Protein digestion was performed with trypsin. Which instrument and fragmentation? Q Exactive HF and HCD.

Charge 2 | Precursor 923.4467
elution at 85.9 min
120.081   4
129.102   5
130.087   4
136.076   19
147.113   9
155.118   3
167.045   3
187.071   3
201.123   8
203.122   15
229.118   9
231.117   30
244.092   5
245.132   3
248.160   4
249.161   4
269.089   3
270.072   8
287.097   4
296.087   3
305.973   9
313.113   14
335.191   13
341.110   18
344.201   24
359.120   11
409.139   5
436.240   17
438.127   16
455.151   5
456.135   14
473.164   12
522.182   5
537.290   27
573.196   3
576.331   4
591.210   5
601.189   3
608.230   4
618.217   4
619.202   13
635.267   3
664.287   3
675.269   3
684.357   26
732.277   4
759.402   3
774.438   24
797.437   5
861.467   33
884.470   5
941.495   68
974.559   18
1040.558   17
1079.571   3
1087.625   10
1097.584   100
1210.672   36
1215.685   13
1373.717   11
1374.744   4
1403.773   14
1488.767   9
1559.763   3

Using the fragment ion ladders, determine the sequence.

The precursor ion (m/z 923.4467, charge 2+) has a neutral mass of 1844.879 Da.

y series, C-terminal residue first, counted from water plus a proton (19.018):
y1 147.113: +128.095 = K
y2 248.160: +101.047 = T
y3 335.191: +87.031 = S
y4 436.240: +101.049 = T
y5 537.290: +101.050 = T
y6 684.357: +147.067 = F
y7 797.437: +113.080 = L/I
y8 884.470: +87.033 = S
y9 941.495: +57.025 = G
y10 1040.558: +99.063 = V
y11 1097.584: +57.026 = G
y12 1210.672: +113.088 = L/I
y13 1373.717: +163.045 = Y
Step from the final y ion to the whole peptide (MH+): 472.17 = a gap of unknown composition

b ions read from the N-terminal end; the starting point is a proton (1.007):
b? 287.097: +286.090 = a gap of unknown composition
b? 473.164: +186.067 = a gap that may be W, or A + D, or E + G (this step gives no order)

These steps get as far as (286.090 Da)(186.067 Da)YLGVGSLFTTSTK, leaving the gaps open. Read L as L or I.

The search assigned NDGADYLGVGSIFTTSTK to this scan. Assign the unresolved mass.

286.090: NDG, 286.091 by calculation
186.067: AD, 186.064 by calculation
Total: 1844.879 Da calculated, 1844.879 Da from the precursor.

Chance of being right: 99%
Fragment annotation: 120.081 Imm-F; 129.102 y1-H2O; 130.087 y1-NH3; 136.076 Imm-Y; 147.113 y1; 187.071 internal-AD; 201.123 internal-SI; 244.092 internal-DGA; 248.160 y2; 269.089 b3-H2O; 270.072 b3-NH3; 287.097 b3; 335.191 y3; 341.110 b4-NH3; 359.120 internal-DGAD; 436.240 y4; 455.151 b5-H2O; 456.135 b5-NH3; 473.164 b5; 537.290 y5; 618.217 b6-H2O; 619.202 b6-NH3; 684.357 y6; 732.277 b7-NH3; 797.437 y7; 884.470 y8; 941.495 y9; 1040.558 y10; 1079.571 y11-H2O; 1097.584 y11; 1210.672 y12; 1373.717 y13; 1488.767 y14